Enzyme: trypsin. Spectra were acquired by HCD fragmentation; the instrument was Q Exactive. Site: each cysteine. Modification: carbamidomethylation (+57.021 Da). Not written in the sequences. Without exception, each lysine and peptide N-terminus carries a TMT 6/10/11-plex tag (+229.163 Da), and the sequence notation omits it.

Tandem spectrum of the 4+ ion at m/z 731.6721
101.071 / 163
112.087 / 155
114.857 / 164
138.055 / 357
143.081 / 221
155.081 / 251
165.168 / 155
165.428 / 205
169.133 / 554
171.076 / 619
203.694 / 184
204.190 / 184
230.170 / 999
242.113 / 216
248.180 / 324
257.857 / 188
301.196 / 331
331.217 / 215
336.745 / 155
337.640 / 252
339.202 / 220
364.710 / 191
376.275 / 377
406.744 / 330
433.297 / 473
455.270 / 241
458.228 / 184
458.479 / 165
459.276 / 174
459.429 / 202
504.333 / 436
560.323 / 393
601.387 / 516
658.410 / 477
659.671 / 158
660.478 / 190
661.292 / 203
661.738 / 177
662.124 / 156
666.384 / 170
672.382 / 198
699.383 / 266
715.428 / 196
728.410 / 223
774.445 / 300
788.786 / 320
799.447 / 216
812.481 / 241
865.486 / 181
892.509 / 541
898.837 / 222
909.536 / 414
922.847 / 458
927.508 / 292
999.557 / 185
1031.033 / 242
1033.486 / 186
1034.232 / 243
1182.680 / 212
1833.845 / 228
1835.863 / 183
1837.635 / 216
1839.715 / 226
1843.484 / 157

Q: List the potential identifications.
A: TQTPAAQPVPRPVSQARPPPNQK
Reliability: 95%

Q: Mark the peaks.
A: 101.071 is immonium Q; 112.087 is immonium R-NH3; 230.170 is intact tag; 331.217 is b1; 376.275 is y1; 406.744 is y5^2; 455.270 is y6^2; 459.276 is b2; 504.333 is y2; 560.323 is b3; 666.384 is y16^3; 672.382 is b17^3; 715.428 is y4; 728.410 is b5; 774.445 is y12^2; 788.786 is y20^3; 799.447 is b6; 812.481 is y5; 892.509 is y6-NH3; 909.536 is y6; 927.508 is b7; 999.557 is b17-NH3^2; 1182.680 is y20^2

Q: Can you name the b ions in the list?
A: b1, b2, b3, b5, b6, b7 and b17.